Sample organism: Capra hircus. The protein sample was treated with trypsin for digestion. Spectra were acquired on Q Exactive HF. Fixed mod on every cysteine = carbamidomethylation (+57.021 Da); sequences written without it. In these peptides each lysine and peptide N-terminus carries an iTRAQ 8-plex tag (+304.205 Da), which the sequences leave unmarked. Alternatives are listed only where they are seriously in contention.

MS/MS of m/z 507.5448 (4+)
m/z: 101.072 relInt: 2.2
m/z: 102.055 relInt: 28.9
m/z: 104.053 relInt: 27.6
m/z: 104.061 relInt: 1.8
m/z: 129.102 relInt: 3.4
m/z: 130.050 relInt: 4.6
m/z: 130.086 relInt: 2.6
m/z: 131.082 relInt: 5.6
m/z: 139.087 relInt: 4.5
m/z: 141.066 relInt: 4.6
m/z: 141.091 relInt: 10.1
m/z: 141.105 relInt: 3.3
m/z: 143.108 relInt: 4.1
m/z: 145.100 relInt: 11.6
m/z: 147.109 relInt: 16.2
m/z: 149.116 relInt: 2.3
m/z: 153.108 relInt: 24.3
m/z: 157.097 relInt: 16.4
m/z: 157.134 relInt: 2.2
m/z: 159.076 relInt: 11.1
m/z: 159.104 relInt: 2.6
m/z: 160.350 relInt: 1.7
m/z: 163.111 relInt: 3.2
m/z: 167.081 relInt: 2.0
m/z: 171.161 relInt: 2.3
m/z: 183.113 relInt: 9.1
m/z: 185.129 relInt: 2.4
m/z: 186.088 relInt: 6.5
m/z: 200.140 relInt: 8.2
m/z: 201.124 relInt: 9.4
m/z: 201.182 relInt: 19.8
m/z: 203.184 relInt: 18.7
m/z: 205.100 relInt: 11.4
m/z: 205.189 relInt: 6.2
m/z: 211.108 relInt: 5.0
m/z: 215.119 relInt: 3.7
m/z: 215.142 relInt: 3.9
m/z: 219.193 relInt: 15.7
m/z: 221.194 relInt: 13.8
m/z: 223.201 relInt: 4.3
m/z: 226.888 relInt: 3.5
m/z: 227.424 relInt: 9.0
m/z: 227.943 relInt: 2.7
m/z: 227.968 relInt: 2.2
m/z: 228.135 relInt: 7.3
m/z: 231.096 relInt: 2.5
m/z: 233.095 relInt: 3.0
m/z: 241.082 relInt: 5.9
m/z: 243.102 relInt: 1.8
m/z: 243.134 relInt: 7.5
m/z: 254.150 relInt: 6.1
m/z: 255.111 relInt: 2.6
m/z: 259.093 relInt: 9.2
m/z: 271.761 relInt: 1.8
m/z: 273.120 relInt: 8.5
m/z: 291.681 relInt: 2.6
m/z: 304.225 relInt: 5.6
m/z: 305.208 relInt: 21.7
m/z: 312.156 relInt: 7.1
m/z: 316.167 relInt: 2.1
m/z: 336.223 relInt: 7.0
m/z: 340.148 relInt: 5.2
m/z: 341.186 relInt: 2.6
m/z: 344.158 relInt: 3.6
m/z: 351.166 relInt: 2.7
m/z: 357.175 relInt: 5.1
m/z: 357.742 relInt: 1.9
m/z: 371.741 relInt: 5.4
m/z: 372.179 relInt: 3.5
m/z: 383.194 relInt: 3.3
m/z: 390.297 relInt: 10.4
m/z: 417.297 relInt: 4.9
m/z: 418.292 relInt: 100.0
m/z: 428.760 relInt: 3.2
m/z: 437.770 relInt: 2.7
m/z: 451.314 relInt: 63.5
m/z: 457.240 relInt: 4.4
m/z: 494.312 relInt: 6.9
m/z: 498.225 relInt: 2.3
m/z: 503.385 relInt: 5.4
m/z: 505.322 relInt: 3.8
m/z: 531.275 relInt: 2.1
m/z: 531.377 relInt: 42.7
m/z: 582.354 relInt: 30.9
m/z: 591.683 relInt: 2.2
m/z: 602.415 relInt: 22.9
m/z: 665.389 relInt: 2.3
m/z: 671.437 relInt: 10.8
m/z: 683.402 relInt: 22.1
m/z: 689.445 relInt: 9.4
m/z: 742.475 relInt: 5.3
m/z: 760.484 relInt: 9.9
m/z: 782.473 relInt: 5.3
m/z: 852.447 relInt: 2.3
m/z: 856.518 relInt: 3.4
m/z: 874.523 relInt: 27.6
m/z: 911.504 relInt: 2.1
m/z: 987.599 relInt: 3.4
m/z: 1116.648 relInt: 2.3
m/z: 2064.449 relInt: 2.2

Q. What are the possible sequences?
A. LLASANLEEVTMK
P(correct): 99%
Alternative assignments: none in contention

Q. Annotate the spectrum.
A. {"102.055": "Imm-E", "104.053": "Imm-M", "131.082": "internal AS-CO", "141.066": "internal AS-H2O", "157.134": "internal LA-CO", "159.076": "internal AS", "185.129": "internal LA", "186.088": "internal AN", "200.140": "internal NL-CO", "205.100": "internal TM-CO", "228.135": "internal NL", "233.095": "internal TM", "243.134": "internal LE", "291.681": "y_2 2+", "305.208": "whole tag", "357.175": "internal NLE", "390.297": "a_1", "418.292": "b_1", "451.314": "y_1", "503.385": "a_2", "531.377": "b_2", "582.354": "y_2", "602.415": "b_3", "665.389": "y_3-H2O", "671.437": "b_4-H2O", "683.402": "y_3", "689.445": "b_4", "742.475": "b_5-H2O", "760.484": "b_5", "782.473": "y_4", "856.518": "b_6-H2O", "874.523": "b_6", "911.504": "y_5", "987.599": "b_7", "1116.648": "b_8"}

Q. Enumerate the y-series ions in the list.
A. y1, y2, y3, y4 and y5.